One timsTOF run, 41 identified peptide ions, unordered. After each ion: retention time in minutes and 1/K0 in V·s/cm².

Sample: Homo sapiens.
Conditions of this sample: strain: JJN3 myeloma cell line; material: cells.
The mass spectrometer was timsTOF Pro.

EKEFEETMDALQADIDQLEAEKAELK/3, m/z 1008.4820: 106.6 min, 1/K0 1.069
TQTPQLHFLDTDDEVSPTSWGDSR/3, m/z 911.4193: 91.9 min, 1/K0 0.969
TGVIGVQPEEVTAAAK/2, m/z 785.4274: 67.1 min, 1/K0 1.017
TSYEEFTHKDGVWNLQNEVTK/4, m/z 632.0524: 76.9 min, 1/K0 0.888
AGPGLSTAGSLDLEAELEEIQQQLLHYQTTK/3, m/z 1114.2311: 113.4 min, 1/K0 1.240
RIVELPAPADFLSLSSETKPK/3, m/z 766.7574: 93.1 min, 1/K0 1.022
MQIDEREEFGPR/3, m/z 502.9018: 54.3 min, 1/K0 0.778
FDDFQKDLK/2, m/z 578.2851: 50.5 min, 1/K0 0.898
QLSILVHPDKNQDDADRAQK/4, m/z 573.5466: 44.4 min, 1/K0 0.840
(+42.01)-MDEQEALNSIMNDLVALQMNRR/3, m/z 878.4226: 117.3 min, 1/K0 1.088
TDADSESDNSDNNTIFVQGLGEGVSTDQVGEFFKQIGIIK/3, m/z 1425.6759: 113.6 min, 1/K0 1.214
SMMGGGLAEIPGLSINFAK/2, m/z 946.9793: 105.0 min, 1/K0 1.136
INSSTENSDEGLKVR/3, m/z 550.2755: 37.9 min, 1/K0 0.824
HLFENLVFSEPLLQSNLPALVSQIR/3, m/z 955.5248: 113.1 min, 1/K0 1.011
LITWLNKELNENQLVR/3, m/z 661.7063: 90.2 min, 1/K0 0.862
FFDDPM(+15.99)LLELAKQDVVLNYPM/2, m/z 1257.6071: 112.7 min, 1/K0 1.306
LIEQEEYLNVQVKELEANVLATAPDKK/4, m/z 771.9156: 100.8 min, 1/K0 1.014
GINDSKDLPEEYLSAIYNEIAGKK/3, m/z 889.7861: 108.6 min, 1/K0 1.088
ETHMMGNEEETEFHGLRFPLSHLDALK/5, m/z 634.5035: 88.4 min, 1/K0 0.906
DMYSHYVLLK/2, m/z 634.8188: 71.1 min, 1/K0 0.928
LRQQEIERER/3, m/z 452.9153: 12.3 min, 1/K0 0.748
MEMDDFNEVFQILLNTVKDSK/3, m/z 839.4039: 118.3 min, 1/K0 1.052
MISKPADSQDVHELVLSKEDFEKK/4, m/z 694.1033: 62.2 min, 1/K0 0.918
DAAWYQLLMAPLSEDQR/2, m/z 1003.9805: 113.0 min, 1/K0 1.161
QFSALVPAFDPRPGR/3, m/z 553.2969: 82.5 min, 1/K0 0.846
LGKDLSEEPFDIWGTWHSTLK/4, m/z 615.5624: 98.2 min, 1/K0 0.873
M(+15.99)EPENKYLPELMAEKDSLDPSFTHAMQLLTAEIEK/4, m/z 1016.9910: 109.8 min, 1/K0 1.083
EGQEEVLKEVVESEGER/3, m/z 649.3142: 73.7 min, 1/K0 0.888
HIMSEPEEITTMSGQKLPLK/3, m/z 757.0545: 74.3 min, 1/K0 0.982
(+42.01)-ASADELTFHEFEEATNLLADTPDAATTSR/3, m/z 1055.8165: 112.4 min, 1/K0 1.155
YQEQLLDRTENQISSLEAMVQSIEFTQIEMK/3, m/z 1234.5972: 115.8 min, 1/K0 1.151
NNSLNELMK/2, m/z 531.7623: 53.8 min, 1/K0 0.851
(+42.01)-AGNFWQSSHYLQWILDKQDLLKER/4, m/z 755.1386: 107.8 min, 1/K0 0.954
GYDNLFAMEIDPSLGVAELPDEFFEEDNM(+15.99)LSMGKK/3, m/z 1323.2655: 115.7 min, 1/K0 1.201
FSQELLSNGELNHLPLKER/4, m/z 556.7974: 79.0 min, 1/K0 0.830
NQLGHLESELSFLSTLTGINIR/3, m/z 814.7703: 112.7 min, 1/K0 1.062
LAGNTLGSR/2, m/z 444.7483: 31.9 min, 1/K0 0.776
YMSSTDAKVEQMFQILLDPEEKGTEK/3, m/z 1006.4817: 104.6 min, 1/K0 1.170
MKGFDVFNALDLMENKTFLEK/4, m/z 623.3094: 107.1 min, 1/K0 0.901
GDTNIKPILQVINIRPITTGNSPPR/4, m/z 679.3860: 91.6 min, 1/K0 0.918
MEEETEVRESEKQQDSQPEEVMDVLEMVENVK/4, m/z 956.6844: 103.8 min, 1/K0 0.972